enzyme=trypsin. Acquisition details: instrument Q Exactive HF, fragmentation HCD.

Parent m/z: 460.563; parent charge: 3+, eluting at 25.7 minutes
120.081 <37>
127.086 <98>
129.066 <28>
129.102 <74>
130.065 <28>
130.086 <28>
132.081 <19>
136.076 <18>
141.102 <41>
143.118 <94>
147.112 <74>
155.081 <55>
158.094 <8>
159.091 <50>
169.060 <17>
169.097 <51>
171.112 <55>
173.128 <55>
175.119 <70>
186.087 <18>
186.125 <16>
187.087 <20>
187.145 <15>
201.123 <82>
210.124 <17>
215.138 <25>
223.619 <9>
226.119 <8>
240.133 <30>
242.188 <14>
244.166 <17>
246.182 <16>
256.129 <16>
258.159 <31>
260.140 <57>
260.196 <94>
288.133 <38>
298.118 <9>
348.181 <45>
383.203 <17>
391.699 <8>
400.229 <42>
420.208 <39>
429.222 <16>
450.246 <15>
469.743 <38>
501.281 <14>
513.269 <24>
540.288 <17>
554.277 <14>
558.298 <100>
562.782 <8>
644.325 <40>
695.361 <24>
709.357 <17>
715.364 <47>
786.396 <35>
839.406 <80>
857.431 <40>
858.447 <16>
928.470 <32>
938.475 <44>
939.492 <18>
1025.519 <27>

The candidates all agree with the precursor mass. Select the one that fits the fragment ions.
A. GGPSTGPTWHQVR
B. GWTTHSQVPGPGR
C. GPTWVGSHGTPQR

GPTWVGSHGTPQR, option C. Matching b and y ions: 1 for A, 1 for B and 14 for C.

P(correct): 0.99
Matched peaks: 127.086 = a2 | 155.081 = b2 | 158.094 = y1-NH3 | 159.091 = Imm-W | 175.119 = y1 | 256.129 = b3 | 348.181 = y6(2+) | 383.203 = y3-NH3 | 391.699 = y7(2+) | 400.229 = y3 | 420.208 = y8(2+) | 469.743 = y9(2+) | 501.281 = y4 | 540.288 = y5-H2O | 558.298 = y5 | 562.782 = y10(2+) | 695.361 = y6 | 839.406 = y8 | 938.475 = y9
Further peaks fit a co-eluting peptide: AVGQPAAAAGHFQR (3+), giving 171.112 = b2 | 450.246 = y3 | 644.325 = y5 | 715.364 = y6 | 786.396 = y7 | 857.431 = y8 | 928.470 = y9 | 1025.519 = y10